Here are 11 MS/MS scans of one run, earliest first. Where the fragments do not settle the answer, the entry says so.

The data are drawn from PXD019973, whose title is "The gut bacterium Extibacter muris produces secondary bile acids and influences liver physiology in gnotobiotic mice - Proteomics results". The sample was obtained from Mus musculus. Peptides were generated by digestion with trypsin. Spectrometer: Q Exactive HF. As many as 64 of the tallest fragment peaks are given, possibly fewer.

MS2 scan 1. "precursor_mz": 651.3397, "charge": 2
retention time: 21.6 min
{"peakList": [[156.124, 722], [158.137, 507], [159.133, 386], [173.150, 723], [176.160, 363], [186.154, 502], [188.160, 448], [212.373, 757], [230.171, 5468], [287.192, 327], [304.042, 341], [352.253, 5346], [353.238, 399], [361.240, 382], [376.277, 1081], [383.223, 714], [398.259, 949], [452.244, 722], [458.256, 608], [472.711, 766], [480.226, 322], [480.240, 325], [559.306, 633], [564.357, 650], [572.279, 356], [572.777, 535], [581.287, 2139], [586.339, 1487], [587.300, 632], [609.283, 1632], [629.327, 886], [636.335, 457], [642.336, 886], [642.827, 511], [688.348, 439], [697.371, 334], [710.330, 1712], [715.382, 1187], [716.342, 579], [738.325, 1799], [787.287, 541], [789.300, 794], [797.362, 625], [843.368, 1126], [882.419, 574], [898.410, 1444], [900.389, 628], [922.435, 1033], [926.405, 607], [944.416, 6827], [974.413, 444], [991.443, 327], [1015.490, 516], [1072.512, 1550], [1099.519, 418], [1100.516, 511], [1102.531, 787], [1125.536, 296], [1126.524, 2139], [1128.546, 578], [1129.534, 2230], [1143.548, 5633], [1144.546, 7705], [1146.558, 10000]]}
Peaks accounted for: 376.277 is y1+ +K(tmt), 564.357 is y3+ +ST, 715.382 is y4+ +E(na), 1015.490 is y7+ +GNE, 287.192 is b1+ +(tmt)-G, 458.256 is b3+ +GN, 587.300 is b4+ +E, 738.325 is b5+ +E(na), 926.405 is b7+ +ST, 697.371 is y4-H2O+, 559.306 is a4+, 710.330 is a5+, 898.410 is a7+, 642.336 is precursor-H2O++, 642.827 is precursor-NH3++, 230.171 is whole tag
Suggested sequence: (tmt)-GGNEESTK(tmt) plus a sodium ion in place of a proton (+21.982 Da), site not determined
Estimated confidence: 0.40
Next best: another sequence or form (0.60)

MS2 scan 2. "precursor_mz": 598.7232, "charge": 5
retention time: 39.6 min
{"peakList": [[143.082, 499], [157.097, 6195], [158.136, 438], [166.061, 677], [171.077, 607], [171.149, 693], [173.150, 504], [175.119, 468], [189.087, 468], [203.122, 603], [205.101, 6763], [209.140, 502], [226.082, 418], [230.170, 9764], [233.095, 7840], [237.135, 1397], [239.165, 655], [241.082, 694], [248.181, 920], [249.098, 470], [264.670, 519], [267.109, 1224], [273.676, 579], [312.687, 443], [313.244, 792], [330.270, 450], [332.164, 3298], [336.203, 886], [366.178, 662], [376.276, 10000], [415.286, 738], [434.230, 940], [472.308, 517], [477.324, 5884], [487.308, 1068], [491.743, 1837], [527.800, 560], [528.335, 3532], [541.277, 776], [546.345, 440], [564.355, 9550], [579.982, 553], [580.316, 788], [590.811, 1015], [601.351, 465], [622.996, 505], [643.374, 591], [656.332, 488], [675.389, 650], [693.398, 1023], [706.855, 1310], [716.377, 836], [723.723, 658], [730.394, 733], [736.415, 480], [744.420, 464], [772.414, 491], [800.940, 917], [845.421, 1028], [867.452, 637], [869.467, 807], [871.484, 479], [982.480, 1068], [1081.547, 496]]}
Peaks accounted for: 376.276 is y1+ +K(tmt), 477.324 is y2+ +T, 239.165 is y2++, 564.355 is y3+ +S, 693.398 is y4+ +E, 233.095 is b2+ +TM, 332.164 is b3+ +V, 527.800 is b7++, 706.855 is b10++ +QDD, 546.345 is y3-H2O+, 273.676 is y3-H2O++, 675.389 is y4-H2O+, 205.101 is a2+, 171.077 is int ST-H2O, 189.087 is int ST, 209.140 is int VH-CO, 237.135 is int VH, 249.098 is int HE-H2O, 267.109 is int HE, 336.203 is int VVH, 366.178 is int VHE, 415.286 is int GK(tmt), 472.308 is int GK(tmt)G, 487.308 is int EK(tmt), 601.351 is int K(tmt)QD, 716.377 is int K(tmt)QDD, 730.394 is int EK(tmt)QD, 230.170 is whole tag
Suggested sequence: TMVVHEK(tmt)QDDLGK(tmt)GGNEESTK(tmt)
Estimated confidence: 0.90
Next best: none in contention

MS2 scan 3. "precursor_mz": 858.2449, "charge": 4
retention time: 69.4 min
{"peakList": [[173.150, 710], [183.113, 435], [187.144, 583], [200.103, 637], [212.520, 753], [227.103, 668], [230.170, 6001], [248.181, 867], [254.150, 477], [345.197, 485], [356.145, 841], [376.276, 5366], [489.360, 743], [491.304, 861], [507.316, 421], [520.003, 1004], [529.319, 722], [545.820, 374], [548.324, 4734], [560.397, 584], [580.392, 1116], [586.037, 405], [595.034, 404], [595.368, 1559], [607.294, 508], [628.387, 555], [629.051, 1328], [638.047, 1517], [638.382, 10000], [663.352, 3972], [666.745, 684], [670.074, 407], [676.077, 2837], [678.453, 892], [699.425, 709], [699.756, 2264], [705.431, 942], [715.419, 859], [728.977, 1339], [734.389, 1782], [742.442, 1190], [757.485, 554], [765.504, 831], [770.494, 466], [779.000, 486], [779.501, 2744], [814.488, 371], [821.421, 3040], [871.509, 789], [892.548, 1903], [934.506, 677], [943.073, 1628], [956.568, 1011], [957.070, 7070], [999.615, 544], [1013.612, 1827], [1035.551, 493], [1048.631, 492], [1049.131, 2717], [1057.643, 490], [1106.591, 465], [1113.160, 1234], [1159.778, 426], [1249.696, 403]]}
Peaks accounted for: 376.276 is y1+ +K(tmt), 491.304 is y2+ +D, 548.324 is y3+ +G, 663.352 is y4+ +N(deam), 734.389 is y5+ +A, 821.421 is y6+ +S, 934.506 is y7+ +I, 1035.551 is y8+ +T, 1106.591 is y9+ +A, 1159.778 is b4+, 580.392 is b4++, 678.453 is b6++ +PV, 728.977 is b7++ +T, 779.501 is b8++ +T, 520.003 is b8+++, 892.548 is b10++ +PE, 595.368 is b10+++, 957.070 is b11++ +E, 638.382 is b11+++, 1013.612 is b12++ +I, 676.077 is b12+++, 1049.131 is b13++ +A, 699.756 is b13+++, 1113.160 is b14++ +Q, 742.442 is b14+++, 770.494 is b8-H2O++, 200.103 is int AQ, 227.103 is int PE, 356.145 is int PEE, 230.170 is whole tag
Suggested sequence: (tmt)-K(tmt)QSK(tmt)PVTTPEEIAQVATISAN(deam)GDK(tmt)
Estimated confidence: 0.99
Next best: none in contention

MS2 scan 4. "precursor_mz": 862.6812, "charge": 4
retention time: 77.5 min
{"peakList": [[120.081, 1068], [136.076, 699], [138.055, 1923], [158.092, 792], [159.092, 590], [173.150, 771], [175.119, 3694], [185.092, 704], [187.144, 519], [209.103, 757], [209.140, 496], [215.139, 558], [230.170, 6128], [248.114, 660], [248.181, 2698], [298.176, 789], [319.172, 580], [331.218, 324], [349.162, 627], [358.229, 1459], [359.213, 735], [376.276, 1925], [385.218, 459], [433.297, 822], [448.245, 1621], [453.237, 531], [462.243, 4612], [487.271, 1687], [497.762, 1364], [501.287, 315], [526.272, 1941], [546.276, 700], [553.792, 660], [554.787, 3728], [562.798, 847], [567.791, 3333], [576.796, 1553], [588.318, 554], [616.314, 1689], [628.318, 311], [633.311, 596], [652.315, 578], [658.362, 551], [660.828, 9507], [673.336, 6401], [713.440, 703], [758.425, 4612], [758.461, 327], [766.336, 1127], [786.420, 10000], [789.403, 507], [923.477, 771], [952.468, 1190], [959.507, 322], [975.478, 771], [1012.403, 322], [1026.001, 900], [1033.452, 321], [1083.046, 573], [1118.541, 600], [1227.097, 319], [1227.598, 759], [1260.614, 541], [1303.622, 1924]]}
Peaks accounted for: 175.119 is y1+ +R, 658.362 is y5+, 789.403 is y6+ +M, 952.468 is y7+ +Y, 554.787 is y8++ +R, 660.828 is y10++ +PD, 975.478 is y16++, 1026.001 is y17++ +T, 1227.097 is y21++, 358.229 is b1+ +(tmt)-Q, 487.271 is b2+ +E, 616.314 is b3+ +E, 673.336 is b4+ +G, 786.420 is b5+ +L, 923.477 is b6+ +H, 462.243 is b6++, 497.762 is b7++ +A, 526.272 is b8++ +G, 576.796 is b9++ +T, 158.092 is y1-NH3+, 385.218 is y3-NH3+, 546.276 is y8-NH3++, 1303.622 is y10-NH3+, 652.315 is y10-NH3++, 453.237 is b6-H2O++, 567.791 is b9-H2O++, 633.311 is b10-H2O++, 588.318 is a3+, 758.425 is a5+, 187.144 is int LT-CO, 209.103 is int HA, 215.139 is int LT, 136.076 is imm(Y), 230.170 is whole tag, 1227.598 is y21++ isotope
Suggested sequence: (tmt)-QEEGLHAGTMLTTLTAQDPDRYMQQNIR with an M+1 precursor
Estimated confidence: 0.99
Next best: none in contention

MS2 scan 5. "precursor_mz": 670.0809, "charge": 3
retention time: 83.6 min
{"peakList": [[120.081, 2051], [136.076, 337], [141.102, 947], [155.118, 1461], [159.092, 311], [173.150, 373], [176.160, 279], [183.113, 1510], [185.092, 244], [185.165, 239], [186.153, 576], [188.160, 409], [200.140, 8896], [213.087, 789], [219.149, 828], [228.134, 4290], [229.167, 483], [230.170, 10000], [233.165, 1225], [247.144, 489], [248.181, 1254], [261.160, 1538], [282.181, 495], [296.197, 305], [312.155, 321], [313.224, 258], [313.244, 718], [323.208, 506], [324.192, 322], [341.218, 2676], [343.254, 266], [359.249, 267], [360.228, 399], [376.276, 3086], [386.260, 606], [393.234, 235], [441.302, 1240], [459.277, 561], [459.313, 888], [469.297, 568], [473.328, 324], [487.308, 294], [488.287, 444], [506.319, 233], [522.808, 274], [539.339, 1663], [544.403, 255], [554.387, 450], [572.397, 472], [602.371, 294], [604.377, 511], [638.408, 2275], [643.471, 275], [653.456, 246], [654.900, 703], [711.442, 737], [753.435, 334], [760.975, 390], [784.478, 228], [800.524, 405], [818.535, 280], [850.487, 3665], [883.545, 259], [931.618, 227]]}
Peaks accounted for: 376.276 is y1+ +K(tmt), 539.339 is y2+ +Y, 638.408 is y3+ +V, 753.435 is y4+ +D, 850.487 is y5+ +P, 604.377 is y6++ +K(tmt), 654.900 is y7++ +T, 711.442 is y8++ +I, 760.975 is y9++ +V, 228.134 is b2+ +NI, 341.218 is b3+ +L, 488.287 is b4+ +F, 359.249 is y1-NH3+, 323.208 is b3-H2O+, 324.192 is b3-NH3+, 200.140 is a2+, 313.224 is a3+, 185.092 is int PD-CO, 213.087 is int PD, 219.149 is int FV-CO, 233.165 is int LF-CO, 247.144 is int FV, 261.160 is int LF, 312.155 is int PDV, 360.228 is int LFV, 441.302 is int TK(tmt)-H2O, 459.313 is int TK(tmt), 554.387 is int ITK(tmt)-H2O, 572.397 is int ITK(tmt), 120.081 is imm(F), 136.076 is imm(Y), 230.170 is whole tag
Suggested sequence: NILFVITK(tmt)PDVYK(tmt)
Estimated confidence: 0.99
Next best: none in contention

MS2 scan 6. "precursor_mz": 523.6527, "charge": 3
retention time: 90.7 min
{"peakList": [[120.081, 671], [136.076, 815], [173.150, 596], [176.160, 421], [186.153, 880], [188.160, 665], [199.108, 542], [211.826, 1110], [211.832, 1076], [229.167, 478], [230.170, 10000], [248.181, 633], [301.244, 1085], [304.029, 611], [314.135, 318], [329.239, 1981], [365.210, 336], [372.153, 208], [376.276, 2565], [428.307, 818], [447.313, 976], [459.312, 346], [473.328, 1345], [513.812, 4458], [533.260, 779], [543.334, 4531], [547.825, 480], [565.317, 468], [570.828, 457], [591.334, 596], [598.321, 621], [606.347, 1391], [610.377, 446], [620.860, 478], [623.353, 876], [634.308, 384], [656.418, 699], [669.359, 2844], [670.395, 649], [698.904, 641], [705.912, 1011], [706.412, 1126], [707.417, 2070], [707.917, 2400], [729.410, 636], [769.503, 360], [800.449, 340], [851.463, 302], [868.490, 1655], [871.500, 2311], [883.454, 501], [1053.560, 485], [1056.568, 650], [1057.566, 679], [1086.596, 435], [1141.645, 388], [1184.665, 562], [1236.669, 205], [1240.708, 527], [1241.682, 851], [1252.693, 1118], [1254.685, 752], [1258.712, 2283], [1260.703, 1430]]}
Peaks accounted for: no assignments
Suggested sequence: unknown

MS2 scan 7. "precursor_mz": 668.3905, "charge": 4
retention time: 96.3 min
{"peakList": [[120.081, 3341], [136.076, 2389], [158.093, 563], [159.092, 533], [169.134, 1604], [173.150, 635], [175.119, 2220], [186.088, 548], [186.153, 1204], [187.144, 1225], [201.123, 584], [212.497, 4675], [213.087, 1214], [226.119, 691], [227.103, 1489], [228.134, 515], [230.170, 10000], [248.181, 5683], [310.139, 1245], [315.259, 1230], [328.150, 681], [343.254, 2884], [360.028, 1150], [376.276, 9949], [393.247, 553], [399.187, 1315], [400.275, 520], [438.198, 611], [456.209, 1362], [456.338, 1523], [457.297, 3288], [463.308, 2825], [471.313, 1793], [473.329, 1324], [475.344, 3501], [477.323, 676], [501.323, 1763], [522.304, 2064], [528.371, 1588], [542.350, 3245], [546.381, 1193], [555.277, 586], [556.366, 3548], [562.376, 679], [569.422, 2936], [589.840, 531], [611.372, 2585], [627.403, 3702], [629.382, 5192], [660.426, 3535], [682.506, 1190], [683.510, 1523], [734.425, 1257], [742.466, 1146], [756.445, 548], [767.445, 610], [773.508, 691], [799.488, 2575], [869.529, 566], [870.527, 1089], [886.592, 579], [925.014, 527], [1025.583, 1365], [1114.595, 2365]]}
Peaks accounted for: 376.276 is y1+ +K(tmt), 343.254 is b1+ +(tmt)-L, 400.275 is b2+ +G, 471.313 is b3+ +A, 542.350 is b4+ +A, 629.382 is b5+ +S, 742.466 is b6+ +L, 799.488 is b7+ +G, 611.372 is b5-H2O+, 315.259 is a1+, 310.139 is int PET-H2O, 328.150 is int PET, 456.209 is int PETQ, 555.277 is int PETQV, 230.170 is whole tag
Suggested sequence: (tmt)-LGAASLGSNDPETQVVLINAIK(tmt) with an M+2 precursor
Estimated confidence: 0.85
Next best: another sequence or form (0.15)

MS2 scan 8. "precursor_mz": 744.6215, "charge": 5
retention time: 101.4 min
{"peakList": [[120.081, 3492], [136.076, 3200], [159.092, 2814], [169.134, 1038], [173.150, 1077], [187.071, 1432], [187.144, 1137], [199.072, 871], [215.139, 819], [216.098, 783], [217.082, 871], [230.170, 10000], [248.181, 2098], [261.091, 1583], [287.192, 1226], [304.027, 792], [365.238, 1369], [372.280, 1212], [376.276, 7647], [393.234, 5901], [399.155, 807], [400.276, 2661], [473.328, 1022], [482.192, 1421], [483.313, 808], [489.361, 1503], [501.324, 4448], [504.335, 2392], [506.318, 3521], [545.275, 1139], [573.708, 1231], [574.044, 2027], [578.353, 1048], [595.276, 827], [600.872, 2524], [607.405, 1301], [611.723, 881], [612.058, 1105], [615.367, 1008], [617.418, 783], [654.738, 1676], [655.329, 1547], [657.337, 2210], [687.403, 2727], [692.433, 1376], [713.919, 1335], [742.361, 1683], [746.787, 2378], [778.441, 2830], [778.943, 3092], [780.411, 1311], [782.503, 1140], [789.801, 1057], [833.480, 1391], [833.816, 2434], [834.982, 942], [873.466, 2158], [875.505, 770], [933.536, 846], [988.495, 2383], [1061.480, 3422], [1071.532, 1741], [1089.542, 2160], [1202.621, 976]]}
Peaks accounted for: 376.276 is y1+ +K(tmt), 287.192 is b1+ +(tmt)-G, 400.276 is b2+ +I, 501.324 is b3+ +T, 687.403 is b4+ +W, 873.466 is b6+ +GE, 988.495 is b7+ +D, 1089.542 is b8+ +T, 1202.621 is b9+ +L, 483.313 is b3-H2O+, 1071.532 is b8-H2O+, 372.280 is a2+, 473.328 is a3+, 136.076 is imm(Y), 159.092 is imm(W), 230.170 is whole tag
Suggested sequence: (tmt)-GITWGEDTLMEYLENPK(tmt)K(tmt)YIP(ox)GTK(tmt) with an M+3 precursor
Estimated confidence: 0.70
Next best: (tmt)-GITWGEDTLM(ox)EYLENPK(tmt)K(tmt)YIPGTK(tmt) with an M+3 precursor (0.15); another sequence or form (0.15)
The fragments leave the site open.

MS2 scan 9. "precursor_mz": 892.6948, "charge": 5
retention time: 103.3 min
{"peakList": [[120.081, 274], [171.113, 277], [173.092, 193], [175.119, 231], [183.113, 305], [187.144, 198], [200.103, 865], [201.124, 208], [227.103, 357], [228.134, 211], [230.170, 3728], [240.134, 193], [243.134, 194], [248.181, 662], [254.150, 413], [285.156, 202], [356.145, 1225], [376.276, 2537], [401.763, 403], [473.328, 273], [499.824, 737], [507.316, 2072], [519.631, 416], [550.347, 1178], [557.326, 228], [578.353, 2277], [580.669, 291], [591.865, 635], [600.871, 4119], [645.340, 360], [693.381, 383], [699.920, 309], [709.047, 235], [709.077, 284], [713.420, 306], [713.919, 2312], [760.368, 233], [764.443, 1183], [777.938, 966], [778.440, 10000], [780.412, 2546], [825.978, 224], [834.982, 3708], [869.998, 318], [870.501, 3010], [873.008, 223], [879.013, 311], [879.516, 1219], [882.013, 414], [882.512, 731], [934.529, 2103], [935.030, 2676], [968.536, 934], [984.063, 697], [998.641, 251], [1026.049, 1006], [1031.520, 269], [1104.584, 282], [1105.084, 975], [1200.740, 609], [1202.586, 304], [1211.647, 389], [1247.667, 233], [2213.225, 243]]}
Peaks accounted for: 376.276 is y1+ +K(tmt), 507.316 is y2+ +M, 578.353 is y3+ +A, 693.381 is y4+ +D, 780.412 is y5+ +S, 882.013 is y12++, 1104.584 is y17++, 1211.647 is y19++ +TI, 401.763 is b3++ +(tmt)-QSK(tmt), 998.641 is b5+ +PV, 499.824 is b5++, 550.347 is b6++ +T, 1200.740 is b7+ +T, 600.871 is b7++, 713.919 is b9++ +PE, 778.440 is b10++ +E, 834.982 is b11++ +I, 870.501 is b12++ +A, 934.529 is b13++ +Q, 984.063 is b14++ +V, 873.008 is y12-H2O++, 591.865 is b7-H2O++, 825.978 is b11-H2O++, 171.113 is int VA, 173.092 is int AT, 183.113 is int VT-H2O, 200.103 is int AQ, 201.124 is int VT, 227.103 is int PE, 228.134 is int QV, 243.134 is int EI, 285.156 is int IGN, 356.145 is int PEE, 645.340 is int N(deam)GDK(tmt), 230.170 is whole tag, 882.512 is y12++ isotope, 935.030 is b13++ isotope
Suggested sequence: (tmt)-QSK(tmt)PVTTPEEIAQVATISAN(deam)GDK(tmt)DIGNIISDAMK(tmt)
Estimated confidence: 0.75
Next best: (tmt)-QSK(tmt)PVTTPEEIAQVATISANGDK(tmt)DIGN(deam)IISDAMK(tmt) (0.20)
The fragments leave the site open.

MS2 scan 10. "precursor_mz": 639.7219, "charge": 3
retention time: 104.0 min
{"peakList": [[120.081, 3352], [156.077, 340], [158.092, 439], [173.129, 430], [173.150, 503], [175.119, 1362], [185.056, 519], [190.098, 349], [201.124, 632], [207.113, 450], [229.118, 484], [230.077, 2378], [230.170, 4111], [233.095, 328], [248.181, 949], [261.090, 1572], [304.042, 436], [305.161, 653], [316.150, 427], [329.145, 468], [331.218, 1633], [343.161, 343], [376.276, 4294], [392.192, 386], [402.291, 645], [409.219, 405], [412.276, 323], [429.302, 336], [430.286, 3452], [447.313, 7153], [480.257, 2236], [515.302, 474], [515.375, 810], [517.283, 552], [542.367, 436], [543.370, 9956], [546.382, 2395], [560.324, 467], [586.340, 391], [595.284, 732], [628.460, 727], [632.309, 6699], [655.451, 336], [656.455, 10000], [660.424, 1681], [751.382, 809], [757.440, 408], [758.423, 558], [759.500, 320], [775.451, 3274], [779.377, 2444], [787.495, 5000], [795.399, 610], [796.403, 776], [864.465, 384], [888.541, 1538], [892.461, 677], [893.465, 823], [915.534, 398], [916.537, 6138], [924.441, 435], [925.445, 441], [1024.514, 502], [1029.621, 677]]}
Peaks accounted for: 376.276 is y1+ +K(tmt), 447.313 is y2+ +A, 546.382 is y3+ +V, 660.424 is y4+ +N, 775.451 is y5+ +N(deam), 888.541 is y6+ +I, 331.218 is b1+ +(tmt)-T, 430.286 is b2+ +V, 543.370 is b3+ +L, 656.455 is b4+ +I, 787.495 is b5+ +M, 916.537 is b6+ +E, 1029.621 is b7+ +L, 429.302 is y2-H2O+, 758.423 is y5-NH3+, 412.276 is b2-H2O+, 402.291 is a2+, 515.375 is a3+, 628.460 is a4+, 759.500 is a5+, 201.124 is int IN(deam)-CO, 229.118 is int IN(deam), 230.077 is int N(deam)N, 233.095 is int ME-CO, 261.090 is int ME, 329.145 is int N(deam)NV, 343.161 is int IN(deam)N, 230.170 is whole tag
Suggested sequence: (tmt)-TVLIMELIN(deam)NVAK(tmt)
Estimated confidence: 0.98
Next best: none in contention

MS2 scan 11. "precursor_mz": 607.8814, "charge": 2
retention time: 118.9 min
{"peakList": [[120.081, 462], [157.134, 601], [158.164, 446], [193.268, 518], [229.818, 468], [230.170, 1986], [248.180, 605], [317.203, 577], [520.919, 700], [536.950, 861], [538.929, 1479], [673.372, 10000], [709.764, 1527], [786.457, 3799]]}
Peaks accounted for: 317.203 is b1+ +(tmt)-S, 673.372 is b4+ +LQD, 786.457 is b5+ +I, 230.170 is whole tag
Suggested sequence: (tmt)-SLQDIIAIL
Estimated confidence: 0.55
Next best: another sequence or form (0.45)